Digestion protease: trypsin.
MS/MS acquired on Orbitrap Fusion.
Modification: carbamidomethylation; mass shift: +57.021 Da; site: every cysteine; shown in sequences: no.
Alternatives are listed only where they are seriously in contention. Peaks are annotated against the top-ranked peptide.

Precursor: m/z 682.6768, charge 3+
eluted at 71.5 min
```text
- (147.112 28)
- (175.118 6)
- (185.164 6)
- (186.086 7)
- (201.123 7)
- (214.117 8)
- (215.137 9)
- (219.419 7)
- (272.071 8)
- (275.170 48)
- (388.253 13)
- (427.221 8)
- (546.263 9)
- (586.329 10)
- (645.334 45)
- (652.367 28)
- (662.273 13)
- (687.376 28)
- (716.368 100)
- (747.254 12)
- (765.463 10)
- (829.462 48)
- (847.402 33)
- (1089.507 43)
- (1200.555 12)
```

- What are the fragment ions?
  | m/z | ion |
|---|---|
| 147.112 | y1 |
| 275.170 | y3 |
| 388.253 | y4 |
| 687.376 | y7 |
| 847.402 | y8 |
| 1089.507 | y11 |
| 546.263 | b4 |
| 645.334 | b5 |
| 716.368 | b6 |
| 829.462 | b7 |
| 201.123 | y2-NH3 |
| 1200.555 | y12-NH3 |
| 186.086 | int(QG) |

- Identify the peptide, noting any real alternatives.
  M[Oxidation]RELVAIQGGQCGNQIGAK
Confidence: 99%
Runners-up: none